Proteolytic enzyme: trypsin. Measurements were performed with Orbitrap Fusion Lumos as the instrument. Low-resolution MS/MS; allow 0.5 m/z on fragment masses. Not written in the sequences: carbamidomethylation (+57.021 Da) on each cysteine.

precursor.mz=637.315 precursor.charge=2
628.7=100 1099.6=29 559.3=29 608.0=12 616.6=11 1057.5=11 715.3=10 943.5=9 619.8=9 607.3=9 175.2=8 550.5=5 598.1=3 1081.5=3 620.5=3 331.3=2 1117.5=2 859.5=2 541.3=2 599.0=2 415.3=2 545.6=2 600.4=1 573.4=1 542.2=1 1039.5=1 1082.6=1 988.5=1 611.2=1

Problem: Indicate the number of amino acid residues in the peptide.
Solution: 11 amino acid residues.

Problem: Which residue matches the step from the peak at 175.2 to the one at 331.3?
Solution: Observed difference: 156.1. Matching residue: arginine (R). Residue mass: 156.1.

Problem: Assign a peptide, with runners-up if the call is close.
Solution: REEAGGDVERR - confident

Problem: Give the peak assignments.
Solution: precursor-H2O++ (628.7), b10 (1099.6), y4 (559.3), b7 (715.3), b9 (943.5), y1 (175.2), b10-H2O (1081.5), y2 (331.3), y10 (1117.5), y8 (859.5), b3 (415.3), b6 (600.4), y9 (988.5)

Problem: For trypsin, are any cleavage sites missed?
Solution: 2 skipped, after R1 and R10.

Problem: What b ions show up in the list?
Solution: b3, b6, b7, b9 and b10.

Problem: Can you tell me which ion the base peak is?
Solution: At m/z 628.7 the ion is precursor-H2O++, which denotes the whole peptide after loss of water.

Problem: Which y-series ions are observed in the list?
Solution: y1, y2, y4, y8, y9 and y10.